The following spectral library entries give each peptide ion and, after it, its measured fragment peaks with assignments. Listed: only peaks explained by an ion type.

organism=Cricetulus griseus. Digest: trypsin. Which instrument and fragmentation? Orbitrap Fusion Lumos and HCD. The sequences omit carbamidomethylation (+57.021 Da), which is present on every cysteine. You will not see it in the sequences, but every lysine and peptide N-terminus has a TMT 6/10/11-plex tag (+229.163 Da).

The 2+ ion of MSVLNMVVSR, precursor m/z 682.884
158.093 = 832 [y1-NH3] / 175.119 = 3311 [y1] / 187.108 = 400 [SV internal] / 228.134 = 711 [LN internal] / 230.170 = 8483 [whole tag] /
245.125 = 1386 [y2-NH3] / 246.091 = 425 [NM internal] / 262.151 = 891 [y2] / 333.217 = 1680 [a1] / 344.194 = 509 [y3-NH3] /
345.160 = 553 [NMV internal] / 359.175 = 488 [LNM internal] / 361.212 = 1468 [b1] / 420.248 = 390 [a2] / 448.243 = 2143 [b2] /
458.243 = 379 [VLNM internal] / 460.288 = 584 [y4] / 519.317 = 945 [a3] / 547.312 = 3124 [b3] / 591.329 = 563 [y5] /
660.396 = 3282 [b4] / 673.879 = 1508 [p-H2O++] / 674.370 = 382 [p-NH3++] / 688.345 = 513 [y6-NH3] / 705.372 = 1166 [y6] /
746.443 = 442 [a5] / 774.439 = 9999 [b5] / 800.453 = 441 [y7-H2O] / 818.456 = 1854 [y7] / 877.484 = 878 [a6] /
905.479 = 5693 [b6] / 917.525 = 1171 [y8] / 976.551 = 402 [a7] / 1004.553 = 7240 [b7] / 1103.616 = 656 [b8]
Match probability: 99%